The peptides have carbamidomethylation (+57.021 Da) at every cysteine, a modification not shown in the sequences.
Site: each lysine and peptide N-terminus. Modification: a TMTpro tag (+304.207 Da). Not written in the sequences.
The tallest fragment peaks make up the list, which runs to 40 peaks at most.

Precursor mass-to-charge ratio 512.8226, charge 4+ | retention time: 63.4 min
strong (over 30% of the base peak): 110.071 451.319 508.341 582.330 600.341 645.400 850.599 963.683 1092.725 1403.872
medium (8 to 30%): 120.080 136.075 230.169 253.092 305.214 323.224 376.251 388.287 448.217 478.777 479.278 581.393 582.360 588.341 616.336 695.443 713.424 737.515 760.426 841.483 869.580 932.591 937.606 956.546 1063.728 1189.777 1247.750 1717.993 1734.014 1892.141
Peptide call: KLLEPVDHGK, probability 0.99
Modified residues: only the fixed ones
Elemental formula: C75[13C]21H161N17[15N]6O24
Precursor error: +0.1 ppm
Intensity explained: 59%
Cleavages seen: 9 of 9
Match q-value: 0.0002
From protein: Probable ATP-dependent RNA helicase DDX46 (Ddx46, Q569Z5)
Position in protein: 316-325
Protein's organism: Mus musculus
Neutral mass: 2047.261 Da
Annotated peaks:
mz,ion
508.341,y2+
1092.725,b4+
110.071,immonium H
451.319,y1+
645.400,y3+
1403.872,b7+
963.683,b3+
850.599,b2+
305.214,tag ion
841.483,y5-H2O+
737.515,b1+
956.546,y6+
760.426,y4+
253.092,DH internal
478.777,y6++
1189.777,b5+

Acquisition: Biological source: Mus musculus. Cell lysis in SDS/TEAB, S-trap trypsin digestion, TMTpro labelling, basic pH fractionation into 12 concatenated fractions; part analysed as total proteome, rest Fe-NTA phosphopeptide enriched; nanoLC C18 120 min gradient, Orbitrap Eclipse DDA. Sample details: material: chondrocytes; extract: total protein (unenriched); fraction: 03. Cleaved with trypsin.